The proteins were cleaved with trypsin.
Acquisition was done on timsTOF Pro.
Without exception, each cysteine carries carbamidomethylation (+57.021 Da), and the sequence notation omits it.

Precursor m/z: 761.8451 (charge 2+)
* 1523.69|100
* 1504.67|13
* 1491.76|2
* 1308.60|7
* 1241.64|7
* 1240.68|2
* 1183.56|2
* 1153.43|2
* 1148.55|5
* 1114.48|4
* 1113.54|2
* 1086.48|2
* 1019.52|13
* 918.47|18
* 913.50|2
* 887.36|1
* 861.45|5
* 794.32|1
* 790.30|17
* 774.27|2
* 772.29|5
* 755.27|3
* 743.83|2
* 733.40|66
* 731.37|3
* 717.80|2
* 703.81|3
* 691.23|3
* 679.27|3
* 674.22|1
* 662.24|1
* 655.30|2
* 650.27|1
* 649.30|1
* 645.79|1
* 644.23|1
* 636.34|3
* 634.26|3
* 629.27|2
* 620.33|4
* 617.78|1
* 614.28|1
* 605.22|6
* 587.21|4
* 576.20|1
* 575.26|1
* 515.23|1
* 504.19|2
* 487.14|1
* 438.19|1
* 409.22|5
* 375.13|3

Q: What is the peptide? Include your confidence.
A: VDCETGQPQVAYR - firm, 99%

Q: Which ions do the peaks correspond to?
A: b3 375.13 | y3 409.22 | b5-H2O 587.21 | b5 605.22 | y5 636.34 | b6-H2O 644.23 | y11-H2O++ 645.79 | b6 662.24 | y12-NH3++ 703.81 | y6 733.40 | b7-H2O 772.29 | b7 790.30 | y7 861.45 | b8 887.36 | y8 918.47 | y9 1019.52 | a10 1086.48 | b10 1114.48 | y10 1148.55 | y11 1308.60

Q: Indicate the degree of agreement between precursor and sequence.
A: With a calculated m/z of 761.8514, the error comes to -8.2 ppm.

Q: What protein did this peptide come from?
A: Elongation factor G, mitochondrial (MEF1, A0A9W4UIY5), residues 572 to 584.

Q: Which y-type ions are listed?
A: y3, y5, y6, y7, y8, y9, y10 and y11.